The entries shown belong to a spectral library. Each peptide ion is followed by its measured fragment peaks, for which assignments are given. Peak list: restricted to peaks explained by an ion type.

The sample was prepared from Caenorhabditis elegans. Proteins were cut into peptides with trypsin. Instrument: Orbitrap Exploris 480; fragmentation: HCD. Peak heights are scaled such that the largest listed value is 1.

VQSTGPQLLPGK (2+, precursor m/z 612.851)
m/z 129.101 (0.439) y1-H2O;
m/z 147.112 (0.192) y1;
m/z 200.138 (0.073) a2;
m/z 204.132 (0.115) y2;
m/z 211.107 (0.314) b2-NH3;
m/z 228.133 (0.665) b2;
m/z 301.185 (1.000) y3;
m/z 315.165 (0.109) b3;
m/z 414.270 (0.170) y4;
m/z 527.350 (0.067) y5;
m/z 554.303 (0.139) y11-H2O^2;
m/z 752.459 (0.129) y7;
m/z 809.489 (0.181) y8;
m/z 910.536 (0.143) y9;
m/z 997.562 (0.713) y10;
m/z 1108.591 (0.060) y11-NH3
Est. probability: 99%

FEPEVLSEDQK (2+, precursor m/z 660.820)
m/z 120.080 (0.641) Imm-F;
m/z 129.102 (0.143) y1-H2O;
m/z 130.086 (0.036) y1-NH3;
m/z 147.112 (0.092) y1;
m/z 189.087 (0.033) internal SE-CO;
m/z 199.107 (0.254) internal EP-CO;
m/z 217.081 (0.045) internal SE;
m/z 227.102 (0.602) internal EP;
m/z 249.122 (0.683) a2;
m/z 257.160 (0.061) y2-H2O;
m/z 258.143 (0.154) y2-NH3;
m/z 275.170 (0.192) y2;
m/z 277.117 (0.296) b2;
m/z 326.170 (0.345) internal PEV;
m/z 390.194 (0.074) y3;
m/z 439.254 (0.093) internal PEVL;
m/z 513.754 (0.061) y9-H2O^2;
m/z 519.241 (0.064) y4;
m/z 522.762 (1.000) y9^2;
m/z 606.269 (0.353) y5;
m/z 655.325 (0.027) internal PEVLSE;
m/z 719.354 (0.464) y6;
m/z 818.421 (0.540) y7;
m/z 947.465 (0.246) y8;
m/z 1026.497 (0.027) y9-H2O;
m/z 1044.516 (0.813) y9
Est. probability: 99%

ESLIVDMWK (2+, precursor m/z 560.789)
m/z 129.102 (0.250) y1-H2O;
m/z 130.086 (0.194) y1-NH3;
m/z 147.112 (0.266) y1;
m/z 159.091 (0.436) Imm-W;
m/z 189.087 (0.264) a2;
m/z 217.081 (0.200) b2;
m/z 312.155 (0.388) b3-H2O;
m/z 333.191 (0.408) y2;
m/z 464.233 (0.260) y3;
m/z 579.256 (0.397) y4;
m/z 678.321 (1.000) y5;
m/z 791.413 (0.634) y6
Est. probability: 99%

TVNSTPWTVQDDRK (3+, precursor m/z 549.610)
m/z 129.102 (0.050) y1-H2O;
m/z 130.085 (0.019) y1-NH3;
m/z 147.112 (0.022) y1;
m/z 159.091 (0.028) Imm-W;
m/z 173.127 (1.000) a2;
m/z 174.086 (0.026) internal NS-CO;
m/z 183.112 (0.014) b2-H2O;
m/z 184.071 (0.019) internal NS-H2O;
m/z 201.122 (0.212) b2;
m/z 202.081 (0.100) internal NS;
m/z 214.116 (0.015) internal VN;
m/z 228.133 (0.019) internal VQ;
m/z 256.144 (0.042) internal PW-CO;
m/z 284.138 (0.064) internal PW;
m/z 285.116 (0.067) internal NST-H2O;
m/z 303.127 (0.023) internal NST;
m/z 303.212 (0.052) y2;
m/z 367.172 (0.021) internal TPW-H2O;
m/z 385.184 (0.030) internal TPW;
m/z 418.239 (0.046) y3;
m/z 524.263 (0.035) y8^2;
m/z 533.261 (0.025) y4;
m/z 563.784 (0.044) y9-H2O^2;
m/z 564.277 (0.042) y9-NH3^2;
m/z 572.787 (0.358) y9^2;
m/z 614.304 (0.054) y10-H2O^2;
m/z 623.311 (0.095) y10^2;
m/z 644.300 (0.016) y5-NH3;
m/z 661.323 (0.124) y5;
m/z 666.823 (0.028) y11^2;
m/z 714.840 (0.016) y12-H2O^2;
m/z 715.341 (0.045) y12-NH3^2;
m/z 723.848 (0.121) y12^2;
m/z 760.392 (0.094) y6;
m/z 843.425 (0.014) y7-H2O;
m/z 861.436 (0.168) y7;
m/z 1047.514 (0.065) y8;
m/z 1144.568 (0.299) y9;
m/z 1245.618 (0.019) y10
Est. probability: 99%